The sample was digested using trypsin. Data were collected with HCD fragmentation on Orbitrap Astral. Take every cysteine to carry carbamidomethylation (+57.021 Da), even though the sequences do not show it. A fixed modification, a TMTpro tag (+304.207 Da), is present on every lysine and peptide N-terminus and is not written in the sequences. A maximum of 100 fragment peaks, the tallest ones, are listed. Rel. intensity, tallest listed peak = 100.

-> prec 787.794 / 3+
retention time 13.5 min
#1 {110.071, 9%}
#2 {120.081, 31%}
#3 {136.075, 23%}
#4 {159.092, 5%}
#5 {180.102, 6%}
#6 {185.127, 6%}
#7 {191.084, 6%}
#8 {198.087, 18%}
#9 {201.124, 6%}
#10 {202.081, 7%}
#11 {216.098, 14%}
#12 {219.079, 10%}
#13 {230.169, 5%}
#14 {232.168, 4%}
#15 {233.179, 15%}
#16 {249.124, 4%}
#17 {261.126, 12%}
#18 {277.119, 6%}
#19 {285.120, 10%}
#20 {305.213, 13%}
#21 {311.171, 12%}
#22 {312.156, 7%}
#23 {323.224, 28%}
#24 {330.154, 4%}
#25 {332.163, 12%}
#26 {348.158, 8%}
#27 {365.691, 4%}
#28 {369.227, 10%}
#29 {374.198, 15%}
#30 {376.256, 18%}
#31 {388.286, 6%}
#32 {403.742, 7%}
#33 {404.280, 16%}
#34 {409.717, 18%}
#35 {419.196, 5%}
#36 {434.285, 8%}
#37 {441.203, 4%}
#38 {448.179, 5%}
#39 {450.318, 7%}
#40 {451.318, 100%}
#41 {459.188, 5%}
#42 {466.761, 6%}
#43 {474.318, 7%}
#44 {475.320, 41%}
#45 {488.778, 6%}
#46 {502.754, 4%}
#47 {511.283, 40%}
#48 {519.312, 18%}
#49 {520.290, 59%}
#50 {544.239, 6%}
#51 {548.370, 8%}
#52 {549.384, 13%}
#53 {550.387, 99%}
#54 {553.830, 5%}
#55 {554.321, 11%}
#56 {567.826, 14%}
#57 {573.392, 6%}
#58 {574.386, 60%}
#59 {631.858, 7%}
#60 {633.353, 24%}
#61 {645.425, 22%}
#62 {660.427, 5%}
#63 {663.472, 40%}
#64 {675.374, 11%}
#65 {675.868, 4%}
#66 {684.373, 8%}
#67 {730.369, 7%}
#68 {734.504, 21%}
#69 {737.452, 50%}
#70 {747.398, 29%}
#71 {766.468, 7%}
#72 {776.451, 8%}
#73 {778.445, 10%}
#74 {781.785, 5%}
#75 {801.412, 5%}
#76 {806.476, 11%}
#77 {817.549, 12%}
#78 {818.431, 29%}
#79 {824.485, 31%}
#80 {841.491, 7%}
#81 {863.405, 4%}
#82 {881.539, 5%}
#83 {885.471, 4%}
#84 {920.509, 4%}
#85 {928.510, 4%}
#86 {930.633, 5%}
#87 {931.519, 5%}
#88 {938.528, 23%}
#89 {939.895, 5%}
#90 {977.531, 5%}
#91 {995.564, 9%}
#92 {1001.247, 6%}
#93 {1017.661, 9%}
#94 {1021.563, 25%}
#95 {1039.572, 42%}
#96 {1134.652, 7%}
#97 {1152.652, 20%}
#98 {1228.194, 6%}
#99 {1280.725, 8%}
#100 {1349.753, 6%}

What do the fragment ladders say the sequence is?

Precursor: m/z 787.794; charge: 3+; neutral mass: 2360.360 Da.

y ions read from the C-terminal end; the starting point is water plus a proton (19.018):
y1 451.318: +432.300 = K(+304.21)
y2 550.387: +99.069 = V
y3 663.472: +113.085 = L/I
y4 734.504: +71.032 = A
y5 881.539: +147.035 = M(+15.99)
Interval from the last y ion to the full peptide (MH+): 1479.83 = a stretch that the mass alone does not identify

Take a proton (1.007) as the start and read the b series from the N-terminus:
b1 376.256: +375.249 = A with the terminal +304.21
b2 475.320: +99.064 = V
b3 574.386: +99.066 = V
b4 737.452: +163.066 = Y
b5 824.485: +87.033 = S
b6 938.528: +114.043 = N
b7 1039.572: +101.044 = T
b8 1152.652: +113.080 = L/I
b9 1280.725: +128.073 = Q

Joining the ladders at b 1280.725 and y 881.539: 200.11 = a gap consistent with L/I + S, or T + V

Together the steps give AVVYSNTLQ[gap 200.11]M(ox)ALVK, with each open stretch written as its mass. I and L are not distinguished.

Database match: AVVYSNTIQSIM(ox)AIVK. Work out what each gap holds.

The gap of 200.11 is SI, calculated 200.116.
Its calculated mass is 2360.363 Da, and the precursor gives 2360.360.

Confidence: 0.99
Fragment matches:
mz,ion
136.075,imm. Y
185.127,int. AI
191.084,int. M(ox)A-CO
198.087,int. NT-H2O
201.124,int. SI
202.081,int. SN
216.098,int. NT
219.079,int. M(ox)A
261.126,int. IM(ox)
305.213,intact tag
332.163,int. IM(ox)A
348.158,int. SIM(ox)
376.256,b1
419.196,int. SIM(ox)A
434.285,y1-NH3
451.318,y1
475.320,b2
550.387,y2
574.386,b3
663.472,y3
734.504,y4
737.452,b4
781.785,precursor-H2O^3+
806.476,b5-H2O
817.549,y5-CH4SO
824.485,b5
881.539,y5
920.509,b6-H2O
930.633,y6-CH4SO
938.528,b6
1017.661,y7-CH4SO
1021.563,b7-H2O
1039.572,b7
1134.652,b8-H2O
1152.652,b8
1280.725,b9
1349.753,b10-H2O